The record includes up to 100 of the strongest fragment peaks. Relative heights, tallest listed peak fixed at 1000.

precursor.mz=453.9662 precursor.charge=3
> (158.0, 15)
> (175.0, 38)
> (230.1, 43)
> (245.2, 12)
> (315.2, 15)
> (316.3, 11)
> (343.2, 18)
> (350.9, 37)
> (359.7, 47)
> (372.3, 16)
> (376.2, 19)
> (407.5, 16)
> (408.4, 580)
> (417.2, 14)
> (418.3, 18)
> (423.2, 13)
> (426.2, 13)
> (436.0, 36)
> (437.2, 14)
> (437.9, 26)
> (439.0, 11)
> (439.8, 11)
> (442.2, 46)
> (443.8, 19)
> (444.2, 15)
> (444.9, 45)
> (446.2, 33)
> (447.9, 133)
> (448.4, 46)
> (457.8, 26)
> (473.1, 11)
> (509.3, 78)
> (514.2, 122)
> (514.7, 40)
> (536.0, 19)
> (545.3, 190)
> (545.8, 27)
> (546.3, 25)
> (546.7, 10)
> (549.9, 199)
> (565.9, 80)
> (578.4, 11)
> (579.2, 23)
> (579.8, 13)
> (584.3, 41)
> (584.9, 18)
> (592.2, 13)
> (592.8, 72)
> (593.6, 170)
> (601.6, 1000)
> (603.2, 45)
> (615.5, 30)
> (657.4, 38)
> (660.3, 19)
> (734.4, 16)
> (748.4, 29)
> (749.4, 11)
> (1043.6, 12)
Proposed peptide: (+229.16)-IK(+229.16)DVLASR 99%
PTMs: a TMT 6/10/11-plex tag on the N-terminus and a TMT 6/10/11-plex tag on K2
Mass error: +8.5 ppm
Protein match: DNA-directed RNA polymerase subunit alpha (rpoA, P0A7Z6)
Location: 303-310
Neutral mass: 1358.877 Da
Residues whose order the peaks leave open: none
Explained peaks: 408.4 -> b3²⁺ | 549.9 -> b6²⁺ | 545.3 -> y5 | 593.6 -> b7²⁺ | 447.9 -> precursor-H2O³⁺ | 514.2 -> b5²⁺ | 509.3 -> y7²⁺ | 584.3 -> b7-H2O²⁺ | 175.0 -> y1 | 350.9 -> b2²⁺ | 446.2 -> y4 | 457.8 -> b4²⁺

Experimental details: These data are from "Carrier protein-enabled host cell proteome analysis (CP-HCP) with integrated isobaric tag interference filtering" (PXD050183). The sample analysed here came from Escherichia coli. Sample details: strain: DH5-alpha; material: cell lysate digest; medium: LB broth. Enzyme used for proteolysis: trypsin. The fragmentation method was CID, and the measurements were made on Orbitrap Fusion. Fragment m/z values are accurate only to about 0.5.